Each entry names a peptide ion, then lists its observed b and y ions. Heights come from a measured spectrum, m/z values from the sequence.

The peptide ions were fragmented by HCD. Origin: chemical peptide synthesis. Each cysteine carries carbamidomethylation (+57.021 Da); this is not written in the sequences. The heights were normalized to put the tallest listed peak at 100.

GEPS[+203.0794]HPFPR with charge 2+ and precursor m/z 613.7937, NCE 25
187.071	17	b2
272.172	8	y2
327.180	11	y5(2+)
516.293	42	y4
520.762	100	y7(2+)
653.352	12	y5
1040.516	20	y7

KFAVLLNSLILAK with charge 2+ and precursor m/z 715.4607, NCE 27
147.113	33	y1
218.150	35	y2
276.171	29	b2
331.234	43	y3
347.208	23	b3
437.263	5	b8(2+)
444.318	13	y4
446.276	46	b4
493.805	6	b9(2+)
550.347	9	b10(2+)
557.402	5	y5
559.360	39	b5
644.434	16	y6
672.444	22	b6
758.477	51	y7
786.487	8	b7
871.561	84	y8
873.519	10	b8
984.645	100	y9
986.603	25	b9
1083.714	51	y10
1099.687	49	b10
1154.751	99	y11
1212.771	24	b11
1283.809	19	b12
1301.819	67	y12

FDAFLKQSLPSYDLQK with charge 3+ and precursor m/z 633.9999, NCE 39
147.113	22	y1
263.103	100	b2
275.171	25	y2
334.140	96	b3
388.255	35	y3
425.719	21	y7(2+)
481.208	18	b4
503.282	23	y4
525.785	1	b9(2+)
594.292	12	b5
666.346	21	y5
753.378	37	y6
850.430	76	y7
937.478	12	b8
963.515	3	y8
1050.562	4	b9
1306.700	1	y11

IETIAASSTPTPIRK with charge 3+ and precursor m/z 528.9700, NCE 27
243.134	49	b2
257.179	2	y4(2+)
303.214	1	y2
344.182	12	b3
356.229	16	y6(2+)
406.753	3	y7(2+)
450.269	2	y8(2+)
457.266	1	b4
493.785	7	y9(2+)
513.351	12	y4
528.303	3	b5
529.304	22	y10(2+)
564.822	46	y11(2+)
599.340	2	b6
614.398	2	y5
621.364	18	y12(2+)
671.888	100	y13(2+)
711.451	30	y6
736.409	27	y14(2+)
812.499	3	y7
899.531	3	y8
986.563	5	y9
1057.600	3	y10
1128.637	5	y11

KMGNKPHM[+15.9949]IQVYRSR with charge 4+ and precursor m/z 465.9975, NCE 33
175.119	22	y1
260.143	3	b2
262.151	9	y2
397.211	4	b7(2+)
402.545	4	y9(3+)
404.725	4	y6(2+)
431.207	4	b4
434.896	18	y10(3+)
461.267	16	y7(2+)
477.594	6	y11(3+)
515.609	4	y12(3+)
527.270	1	b9(2+)
534.616	49	y13(3+)
534.785	12	y8(2+)
559.302	6	b5
578.296	100	y14(3+)
581.315	3	y4
591.300	3	b10(2+)
603.314	15	y9(2+)
651.840	72	y10(2+)
715.888	4	y11(2+)
772.909	1	y12(2+)
793.414	3	b7
801.420	6	y13(2+)
808.442	3	y6

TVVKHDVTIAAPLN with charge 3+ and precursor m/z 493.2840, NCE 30
133.061	100	y1
201.123	14	b2
246.145	6	y2
300.192	2	b3
343.198	10	y3
390.224	3	b7(2+)
414.235	2	y4
440.748	11	b8(2+)
497.290	14	b9(2+)
532.809	36	b10(2+)
568.327	39	b11(2+)
616.854	10	b12(2+)
680.373	4	b6
779.441	3	b7
880.489	3	b8
993.573	4	b9
1064.610	2	b10
1135.647	12	b11

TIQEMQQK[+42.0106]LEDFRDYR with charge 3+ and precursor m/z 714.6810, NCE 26
215.139	12	b2
338.182	18	y2
343.198	3	b3
378.693	3	y5(2+)
472.240	4	b4
500.728	1	y7(2+)
557.270	6	y8(2+)
642.323	8	y9(2+)
706.352	11	y10(2+)
756.379	3	y5
770.381	17	y11(2+)
835.901	27	y12(2+)
900.423	43	y13(2+)
964.452	100	y14(2+)

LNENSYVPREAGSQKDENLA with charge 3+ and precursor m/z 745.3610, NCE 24
203.139	8	y2
228.134	65	b2
357.177	23	b3
471.220	6	b4
537.272	2	b9(2+)
558.252	8	b5
637.312	4	b11(2+)
707.850	100	y13(2+)
757.384	37	y14(2+)
820.384	4	b7
838.916	44	y15(2+)
882.432	48	y16(2+)
939.453	54	y17(2+)
959.451	6	b17(2+)
961.458	8	y9
1003.974	67	y18(2+)
1016.472	10	b18(2+)
1060.996	25	y19(2+)

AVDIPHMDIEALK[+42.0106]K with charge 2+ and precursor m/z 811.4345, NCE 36
147.113	17	y1
171.113	46	b2
286.140	100	b3
317.218	46	y2
399.224	2	b4
430.302	11	y3
501.340	10	y4
563.800	22	y9(2+)
612.326	16	y10(2+)
630.382	8	y5
633.336	3	b6
743.466	6	y6
764.376	3	b7
858.493	13	y7
989.534	20	y8
992.487	3	b9
1121.530	9	b10
1126.593	11	y9
1192.567	11	b11
1223.645	26	y10
1305.651	3	b12

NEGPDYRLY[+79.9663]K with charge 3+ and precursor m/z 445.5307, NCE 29
147.113	10	y1
244.093	10	b2
301.114	1	b3
330.167	1	y4(2+)
390.142	7	y2
411.699	100	y5(2+)
469.213	15	y6(2+)
503.227	4	y3
517.739	68	y7(2+)
546.250	89	y8(2+)
610.771	5	y9(2+)
659.328	2	y4
822.391	10	y5
937.418	6	y6
1034.471	1	y7